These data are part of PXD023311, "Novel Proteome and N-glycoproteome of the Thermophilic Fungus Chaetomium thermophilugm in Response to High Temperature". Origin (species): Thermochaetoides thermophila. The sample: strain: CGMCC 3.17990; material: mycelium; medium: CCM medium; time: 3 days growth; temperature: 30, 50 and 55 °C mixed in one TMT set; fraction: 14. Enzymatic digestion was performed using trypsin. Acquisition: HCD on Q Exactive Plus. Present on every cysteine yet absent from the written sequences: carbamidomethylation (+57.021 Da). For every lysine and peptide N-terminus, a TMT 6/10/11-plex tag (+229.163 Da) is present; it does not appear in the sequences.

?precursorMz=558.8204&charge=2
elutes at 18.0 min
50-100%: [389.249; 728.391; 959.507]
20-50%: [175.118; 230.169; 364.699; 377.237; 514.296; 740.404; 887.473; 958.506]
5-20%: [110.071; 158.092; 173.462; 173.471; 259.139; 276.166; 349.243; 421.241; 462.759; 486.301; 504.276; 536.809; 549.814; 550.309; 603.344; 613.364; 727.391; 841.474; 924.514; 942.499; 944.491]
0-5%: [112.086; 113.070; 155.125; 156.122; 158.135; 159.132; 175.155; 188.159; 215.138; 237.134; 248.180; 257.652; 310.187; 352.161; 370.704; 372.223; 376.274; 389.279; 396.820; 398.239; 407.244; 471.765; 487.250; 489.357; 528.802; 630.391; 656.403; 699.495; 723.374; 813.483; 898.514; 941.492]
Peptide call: FHVDLTR
Confidence in the match: 0.99
PTMs: only the fixed ones
Calculated mass: 1115.6290 Da
Precursor mass error: -2.5 ppm
Share of listed intensity explained: 69%
Cleavages seen: 6 of 6
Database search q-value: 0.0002
Source protein: Glucoamylase (CTHT_0002240, G0RZA2)
Residues: 176-182
Organism: Chaetomium thermophilum
Interpreted peaks: immonium H at 110.071, immonium R-NH3 at 112.086, y1-NH3 at 158.092, y1 at 175.118, int LT at 215.138, intact tag at 230.169, int HV at 237.134, y2-NH3 at 259.139, y2 at 276.166, a1 at 349.243, int HVD at 352.161, b4^2 at 364.699, y6^2 at 370.704, y3-NH3 at 372.223, b1 at 377.237, y3 at 389.249, b5^2 at 421.241, b6-H2O^2 at 462.759, b6^2 at 471.765, a2 at 486.301, y4-NH3 at 487.250, y4 at 504.276, b2 at 514.296, p-H2O^2 at 549.814, p-NH3^2 at 550.309, y5 at 603.344, b3 at 613.364, y6-NH3 at 723.374, b4 at 728.391, y6 at 740.404, a5 at 813.483, b5 at 841.474, b6-H2O at 924.514